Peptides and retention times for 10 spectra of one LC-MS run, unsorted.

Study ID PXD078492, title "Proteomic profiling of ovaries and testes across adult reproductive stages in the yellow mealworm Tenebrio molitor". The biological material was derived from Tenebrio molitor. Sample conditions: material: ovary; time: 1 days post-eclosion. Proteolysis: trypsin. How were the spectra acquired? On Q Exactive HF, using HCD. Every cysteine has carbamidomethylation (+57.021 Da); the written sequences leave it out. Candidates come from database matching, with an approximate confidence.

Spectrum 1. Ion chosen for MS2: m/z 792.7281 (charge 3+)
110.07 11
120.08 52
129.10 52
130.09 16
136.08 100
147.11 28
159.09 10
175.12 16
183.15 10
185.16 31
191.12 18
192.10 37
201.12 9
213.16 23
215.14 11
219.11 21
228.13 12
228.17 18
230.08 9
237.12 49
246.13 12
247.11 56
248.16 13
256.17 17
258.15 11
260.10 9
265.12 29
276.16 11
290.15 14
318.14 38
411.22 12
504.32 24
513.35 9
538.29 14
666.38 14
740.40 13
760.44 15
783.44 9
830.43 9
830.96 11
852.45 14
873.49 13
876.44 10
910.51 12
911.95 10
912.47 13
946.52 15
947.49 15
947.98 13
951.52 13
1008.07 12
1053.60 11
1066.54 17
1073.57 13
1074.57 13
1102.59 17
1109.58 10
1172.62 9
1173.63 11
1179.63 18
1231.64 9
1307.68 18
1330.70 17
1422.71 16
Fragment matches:
ion	m/z
y1 +K	147.11
y2 +E	276.16
y4 +YV	538.29
y5 +K	666.38
y7 +AD	852.45
y8 +V	951.52
y9 +D	1066.54
y10 +L	1179.63
y12 +GA	1307.68
y13 +D	1422.71
y16²⁺ +DTL	876.44
y17²⁺ +A	911.95
y18²⁺ +A	947.49
b2 +YT	265.12
y1-H2O	129.10
y1-NH3	130.09
y2-H2O	258.15
b2-H2O	247.11
b3-H2O	318.14
a2	237.12
int. AF-CO	191.12
int. TL	215.14
int. AF	219.11
int. AFA	290.15
immonium F	120.08
immonium Y	136.08
Suggested sequence: YTAFAADTLDGALDVADKYVEK
Posterior probability: 0.99
Alternatives: n/a
RT (min): 113.1

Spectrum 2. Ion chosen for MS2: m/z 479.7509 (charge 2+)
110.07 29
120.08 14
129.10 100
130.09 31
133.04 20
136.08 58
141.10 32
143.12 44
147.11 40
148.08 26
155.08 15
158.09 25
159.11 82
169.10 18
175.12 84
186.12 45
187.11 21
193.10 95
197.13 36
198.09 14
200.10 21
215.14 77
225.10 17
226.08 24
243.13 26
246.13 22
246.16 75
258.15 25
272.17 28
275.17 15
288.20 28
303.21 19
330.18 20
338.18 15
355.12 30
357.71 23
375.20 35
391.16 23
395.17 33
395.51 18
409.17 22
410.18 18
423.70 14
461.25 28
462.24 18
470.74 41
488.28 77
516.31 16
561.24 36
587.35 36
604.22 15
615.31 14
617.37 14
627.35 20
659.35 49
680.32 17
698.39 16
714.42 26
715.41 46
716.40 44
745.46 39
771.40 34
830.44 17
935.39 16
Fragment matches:
ion	m/z
y1 +R	175.12
y2 +A	246.16
y3 +E	375.20
y4 +L	488.28
y5 +V	587.35
y6 +E	716.40
y7 +N	830.44
y1-NH3	158.09
y6-H2O	698.39
b2-H2O	225.10
b2-NH3	226.08
b3-NH3	355.12
precursor-H2O²⁺	470.74
Suggested sequence: QNEVLEAR
Posterior probability: 0.99
Alternatives: n/a
RT (min): 16.3

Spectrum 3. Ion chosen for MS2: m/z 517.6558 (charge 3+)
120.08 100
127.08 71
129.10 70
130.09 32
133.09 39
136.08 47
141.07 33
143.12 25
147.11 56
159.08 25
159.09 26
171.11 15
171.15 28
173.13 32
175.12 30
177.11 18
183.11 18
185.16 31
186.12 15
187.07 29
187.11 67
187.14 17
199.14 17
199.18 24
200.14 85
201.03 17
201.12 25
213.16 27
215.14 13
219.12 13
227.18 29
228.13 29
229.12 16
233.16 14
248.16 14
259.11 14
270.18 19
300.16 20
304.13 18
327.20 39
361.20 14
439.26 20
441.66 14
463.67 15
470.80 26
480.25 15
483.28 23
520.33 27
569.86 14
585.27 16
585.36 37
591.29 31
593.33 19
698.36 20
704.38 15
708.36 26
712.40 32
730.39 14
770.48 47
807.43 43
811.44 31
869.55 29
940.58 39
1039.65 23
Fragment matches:
ion	m/z
y1 +K	147.11
y5	585.36
y7 +GK	770.48
y8 +V	869.55
y9 +A	940.58
y9²⁺	470.80
y10 +V	1039.65
y10²⁺	520.33
y11²⁺ +V	569.86
b2 +AD	187.07
b3 +I	300.16
y1-H2O	129.10
y1-NH3	130.09
a2	159.08
int. AVG	228.13
int. VVA	270.18
int. VAVG	327.20
int. PELV	439.26
Suggested sequence: ADILVVAVGKPELVK
Posterior probability: 0.99
Alternatives: n/a
RT (min): 91.4

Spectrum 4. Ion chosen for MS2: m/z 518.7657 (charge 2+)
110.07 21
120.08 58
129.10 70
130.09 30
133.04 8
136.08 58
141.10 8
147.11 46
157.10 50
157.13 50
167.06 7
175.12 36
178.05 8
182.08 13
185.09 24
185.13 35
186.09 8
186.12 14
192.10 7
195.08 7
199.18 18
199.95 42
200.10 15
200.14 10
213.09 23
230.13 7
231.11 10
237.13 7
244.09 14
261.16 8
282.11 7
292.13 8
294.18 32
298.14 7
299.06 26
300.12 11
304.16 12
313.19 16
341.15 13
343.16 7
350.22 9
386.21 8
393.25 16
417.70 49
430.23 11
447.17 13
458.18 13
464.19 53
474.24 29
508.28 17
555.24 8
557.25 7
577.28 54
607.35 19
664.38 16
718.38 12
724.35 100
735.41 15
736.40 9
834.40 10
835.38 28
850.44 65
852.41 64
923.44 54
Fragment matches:
ion	m/z
y1 +R	175.12
y2 +E	304.16
y3 +C	464.19
y4 +I	577.28
y5 +F	724.35
y6 +Q	852.41
y7 +A	923.44
b2 +IA	185.13
b3 +Q	313.19
y3-NH3	447.17
y6-H2O	834.40
y6-NH3	835.38
y6-H2O²⁺	417.70
a2	157.13
int. AQ	200.10
int. FI	261.16
immonium F	120.08
immonium C(cam)	133.04
Suggested sequence: IAQFICER
Posterior probability: 0.99
Alternatives: n/a
RT (min): 49.1

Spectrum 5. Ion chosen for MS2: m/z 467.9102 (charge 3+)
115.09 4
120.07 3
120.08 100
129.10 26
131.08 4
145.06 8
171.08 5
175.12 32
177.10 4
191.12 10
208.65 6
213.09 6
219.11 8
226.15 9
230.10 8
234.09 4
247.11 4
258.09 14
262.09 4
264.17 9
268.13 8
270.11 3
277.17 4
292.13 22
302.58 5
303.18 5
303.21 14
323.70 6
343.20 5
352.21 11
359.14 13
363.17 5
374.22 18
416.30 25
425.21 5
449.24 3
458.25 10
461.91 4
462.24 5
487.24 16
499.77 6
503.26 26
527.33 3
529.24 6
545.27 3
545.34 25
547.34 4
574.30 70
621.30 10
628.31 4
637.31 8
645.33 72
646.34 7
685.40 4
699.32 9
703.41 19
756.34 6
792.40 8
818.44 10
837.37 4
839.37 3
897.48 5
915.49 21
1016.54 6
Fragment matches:
ion	m/z
y1 +R	175.12
y2 +K	303.21
y3 +L	416.30
y3²⁺	208.65
y4 +E	545.34
y5²⁺ +T	323.70
y6 +G	703.41
y6²⁺	352.21
y7 +D	818.44
y8 +P	915.49
y8²⁺	458.25
y9 +T	1016.54
y11²⁺ +PC	637.31
y11³⁺	425.21
b2 +KP	226.15
b4 +CT	487.24
b6 +PD	699.32
b7 +G	756.34
y4-H2O	527.33
y4-H2O²⁺	264.17
y6-H2O	685.40
y6-H2O²⁺	343.20
y8-H2O	897.48
y8-H2O²⁺	449.24
y9-H2O²⁺	499.77
y11-H2O²⁺	628.31
b8-H2O	839.37
precursor-H2O³⁺	461.91
int. PDG	270.11
int. PCT	359.14
precursor-H2O³⁺ M+1	462.24
Suggested sequence: KPCTPDGTELKR
Posterior probability: 0.99
Alternatives: n/a
RT (min): 13.7

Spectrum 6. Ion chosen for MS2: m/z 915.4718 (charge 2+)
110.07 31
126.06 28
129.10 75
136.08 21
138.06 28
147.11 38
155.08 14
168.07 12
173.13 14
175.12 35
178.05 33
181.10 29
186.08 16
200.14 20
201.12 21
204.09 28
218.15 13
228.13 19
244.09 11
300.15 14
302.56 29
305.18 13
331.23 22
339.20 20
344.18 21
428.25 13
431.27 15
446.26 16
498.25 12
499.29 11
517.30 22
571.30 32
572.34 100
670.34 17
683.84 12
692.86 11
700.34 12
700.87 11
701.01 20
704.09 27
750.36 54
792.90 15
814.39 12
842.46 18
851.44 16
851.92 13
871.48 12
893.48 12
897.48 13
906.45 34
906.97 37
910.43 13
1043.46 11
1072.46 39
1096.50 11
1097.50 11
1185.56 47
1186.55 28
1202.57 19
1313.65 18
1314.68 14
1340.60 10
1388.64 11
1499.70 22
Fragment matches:
ion	m/z
y1 +K	147.11
y2 +A	218.15
y3 +L	331.23
y4 +D	446.26
y5 +A	517.30
b4	571.30
b5 +E	700.34
b6 +N	814.39
b8 +EE	1072.46
b9 +L	1185.56
b10 +K	1313.65
b11²⁺ +A	692.86
b12 +D	1499.70
b12²⁺	750.36
y1-H2O	129.10
y2-H2O	200.14
y2-NH3	201.12
y4-H2O	428.25
y5-H2O	499.29
b11-H2O²⁺	683.84
precursor-H2O²⁺	906.45
precursor-NH3²⁺	906.97
int. ADL	300.15
Suggested sequence: RLWDENEELKADLAK
Posterior probability: 0.99
Alternatives: n/a
RT (min): 69.5

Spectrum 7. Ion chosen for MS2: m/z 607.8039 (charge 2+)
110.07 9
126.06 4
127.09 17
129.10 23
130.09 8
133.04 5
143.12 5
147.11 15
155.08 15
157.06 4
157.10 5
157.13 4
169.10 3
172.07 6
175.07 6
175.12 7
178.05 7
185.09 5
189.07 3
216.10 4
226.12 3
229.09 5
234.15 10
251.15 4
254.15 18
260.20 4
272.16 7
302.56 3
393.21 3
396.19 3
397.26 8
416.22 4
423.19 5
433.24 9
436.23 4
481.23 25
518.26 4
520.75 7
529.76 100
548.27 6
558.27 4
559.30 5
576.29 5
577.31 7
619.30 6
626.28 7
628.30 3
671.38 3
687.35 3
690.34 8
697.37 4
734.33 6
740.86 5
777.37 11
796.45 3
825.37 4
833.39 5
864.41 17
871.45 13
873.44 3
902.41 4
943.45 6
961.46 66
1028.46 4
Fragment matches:
ion	m/z
y1 +K	147.11
y2 +S	234.15
y4 +QA	433.24
y5 +D	548.27
y6 +A	619.30
y7 +A	690.34
y8 +S	777.37
y9 +S	864.41
y10 +P	961.46
y10²⁺	481.23
y11²⁺ +P	529.76
y12²⁺ +G	558.27
b2 +VG	157.10
b3 +P	254.15
y1-NH3	130.09
y4-NH3	416.22
y10-H2O	943.45
y11-H2O²⁺	520.75
a2	129.10
int. GP-CO	127.09
int. GP	155.08
int. SS-H2O	157.06
int. SS	175.07
int. PS	185.09
Suggested sequence: VGPPSSAADQASK
Posterior probability: 0.99
Alternatives: n/a
RT (min): 19.8

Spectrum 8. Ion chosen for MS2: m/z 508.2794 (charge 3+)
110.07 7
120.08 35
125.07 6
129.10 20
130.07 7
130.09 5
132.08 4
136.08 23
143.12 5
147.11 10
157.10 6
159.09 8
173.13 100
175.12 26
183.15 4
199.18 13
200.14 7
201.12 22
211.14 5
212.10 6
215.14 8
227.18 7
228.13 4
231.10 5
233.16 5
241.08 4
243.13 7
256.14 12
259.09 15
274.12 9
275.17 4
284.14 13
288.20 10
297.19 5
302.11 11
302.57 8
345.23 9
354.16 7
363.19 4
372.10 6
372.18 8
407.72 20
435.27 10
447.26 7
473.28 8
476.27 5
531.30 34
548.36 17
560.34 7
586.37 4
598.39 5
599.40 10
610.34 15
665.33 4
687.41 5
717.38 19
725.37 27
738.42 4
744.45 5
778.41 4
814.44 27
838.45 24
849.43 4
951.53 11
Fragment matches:
ion	m/z
y1 +R	175.12
y2 +I	288.20
y5 +ANH	610.34
y6 +D	725.37
y6²⁺	363.19
y7 +L	838.45
y8 +L	951.53
y8²⁺	476.27
b2 +SL	201.12
a2	173.13
int. LEE-H2O	354.16
int. LEE	372.18
immonium H	110.07
Suggested sequence: SLEELLLDANHIR
Posterior probability: 0.99
Alternatives: n/a
RT (min): 102.6

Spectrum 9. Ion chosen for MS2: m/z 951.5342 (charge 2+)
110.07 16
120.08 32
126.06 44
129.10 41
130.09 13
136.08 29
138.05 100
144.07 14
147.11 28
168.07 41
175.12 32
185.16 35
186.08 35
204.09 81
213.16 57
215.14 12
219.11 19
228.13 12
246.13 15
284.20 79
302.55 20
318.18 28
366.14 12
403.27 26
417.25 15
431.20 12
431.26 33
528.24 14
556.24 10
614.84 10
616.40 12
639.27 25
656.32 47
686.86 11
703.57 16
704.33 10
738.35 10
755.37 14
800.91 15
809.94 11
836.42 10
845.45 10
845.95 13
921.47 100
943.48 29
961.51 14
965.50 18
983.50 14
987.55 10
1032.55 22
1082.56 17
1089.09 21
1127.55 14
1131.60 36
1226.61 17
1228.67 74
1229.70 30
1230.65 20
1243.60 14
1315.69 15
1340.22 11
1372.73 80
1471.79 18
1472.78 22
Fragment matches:
ion	m/z
y1 +K	147.11
y5	616.40
y8 +SEE	961.51
y9 +A	1032.55
y11 +PV	1228.67
y11²⁺	614.84
y12 +S	1315.69
y13 +G	1372.73
y13²⁺	686.86
y14 +V	1471.79
y15²⁺ +F	809.94
y16²⁺ +A	845.45
b2 +IV	213.16
b3 +A	284.20
b4 +F	431.26
y1-H2O	129.10
y1-NH3	130.09
a2	185.16
a4	403.27
int. VAFV	417.25
immonium F	120.08
y16²⁺ M+1	845.95
y14 M+1	1472.78
Suggested sequence: IVAFVGSPVASEEKELVK
Posterior probability: 0.99
Alternatives: n/a
RT (min): 89.6

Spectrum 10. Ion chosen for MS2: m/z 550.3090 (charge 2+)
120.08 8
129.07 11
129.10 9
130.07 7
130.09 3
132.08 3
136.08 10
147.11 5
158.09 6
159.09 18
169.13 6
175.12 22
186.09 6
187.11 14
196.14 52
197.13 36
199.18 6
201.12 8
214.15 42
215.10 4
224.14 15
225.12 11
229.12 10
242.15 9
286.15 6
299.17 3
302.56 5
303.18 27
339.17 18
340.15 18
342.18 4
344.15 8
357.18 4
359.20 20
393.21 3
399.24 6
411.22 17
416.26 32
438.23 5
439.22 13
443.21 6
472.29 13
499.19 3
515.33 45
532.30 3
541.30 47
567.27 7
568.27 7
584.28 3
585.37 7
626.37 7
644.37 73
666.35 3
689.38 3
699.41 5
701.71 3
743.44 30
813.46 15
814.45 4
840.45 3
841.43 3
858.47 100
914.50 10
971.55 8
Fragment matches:
ion	m/z
y1 +R	175.12
y3 +GA	303.18
y4 +I	416.26
y5 +V	515.33
y6 +E	644.37
y7 +V	743.44
y8 +D	858.47
y9 +I	971.55
b2 +QI	242.15
b3 +D	357.18
y1-NH3	158.09
y3-NH3	286.15
y4-NH3	399.24
y6-H2O	626.37
y8-H2O	840.45
b2-H2O	224.14
b2-NH3	225.12
b3-H2O	339.17
b3-NH3	340.15
b4-H2O	438.23
b4-NH3	439.22
b5-H2O	567.27
b5-NH3	568.27
b6-H2O	666.35
a2	214.15
precursor-H2O²⁺	541.30
int. GA	129.07
int. DV-CO	187.11
int. ID-CO	201.12
int. DV	215.10
int. ID	229.12
int. DVE	344.15
int. DVEV	443.21
Suggested sequence: QIDVEVIGAR
Posterior probability: 0.99
Alternatives: n/a
RT (min): 66.1